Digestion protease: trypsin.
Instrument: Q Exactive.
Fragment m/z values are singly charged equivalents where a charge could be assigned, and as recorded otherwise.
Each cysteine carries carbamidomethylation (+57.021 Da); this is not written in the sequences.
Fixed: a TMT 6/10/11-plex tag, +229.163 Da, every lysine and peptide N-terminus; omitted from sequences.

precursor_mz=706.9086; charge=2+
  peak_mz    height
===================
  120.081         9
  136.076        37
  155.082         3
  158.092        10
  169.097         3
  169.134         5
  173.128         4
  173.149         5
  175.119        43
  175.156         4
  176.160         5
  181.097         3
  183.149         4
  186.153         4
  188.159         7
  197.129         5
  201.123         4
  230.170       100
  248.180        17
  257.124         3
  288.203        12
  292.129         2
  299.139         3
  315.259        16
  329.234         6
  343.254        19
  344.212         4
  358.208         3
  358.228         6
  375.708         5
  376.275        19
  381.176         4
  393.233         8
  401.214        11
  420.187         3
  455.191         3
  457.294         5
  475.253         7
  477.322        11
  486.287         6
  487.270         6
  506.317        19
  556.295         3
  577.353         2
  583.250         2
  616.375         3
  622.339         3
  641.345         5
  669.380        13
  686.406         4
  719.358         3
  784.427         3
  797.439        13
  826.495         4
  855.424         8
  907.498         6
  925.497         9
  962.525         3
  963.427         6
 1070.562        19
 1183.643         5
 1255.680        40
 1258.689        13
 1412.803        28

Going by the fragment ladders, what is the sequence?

With m/z 706.9086 and charge 2+, the precursor has a neutral mass of 1411.803 Da.

y series from the C-terminal end, starting value H2O + H+ (19.018):
y1 175.119: +156.101 = R
y2 288.203: +113.084 = L/I
y(n) 616.375: +328.172 = an unresolved gap
y(n) 907.498: +291.123 = a gap, perhaps Q + Y
y(n) 1070.562: +163.064 = Y
From the end of the y ladder to the whole peptide (MH+): 342.25 = L/I with the terminal +229.16

b ions read from the N-terminal end; the starting point is a proton (1.007):
b1 343.254: +342.247 = L/I with the terminal +229.16
b2 506.317: +163.063 = Y
b3 669.380: +163.063 = Y
b4 797.439: +128.059 = Q
b5 925.497: +128.058 = Q

Across the two ladders, b 925.497 to the complement of y 288.203: 200.12 = a gap, perhaps L/I + S, or T + V

Together the steps give LYYQQ[200.12 Da]LR, with each open stretch written as its mass. Any L could be I.

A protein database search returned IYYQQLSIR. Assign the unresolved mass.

200.12 = LS (calculated 200.116)
Total: 1411.803 Da calculated, 1411.803 Da from the precursor.

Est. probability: 99%
Assigned peaks: Imm-Y (136.08), y1-NH3 (158.09), y1 (175.12), cleaved tag (230.17), y2 (288.20), a1 (315.26), b1 (343.25), y3-NH3 (358.21), internal-YQQ (420.19), internal-YYQ (455.19), b2 (506.32), internal-YYQQ (583.25), y5 (616.38), b3 (669.38), b4 (797.44), y7 (907.50), b5 (925.50), y8 (1070.56), parent (1412.80)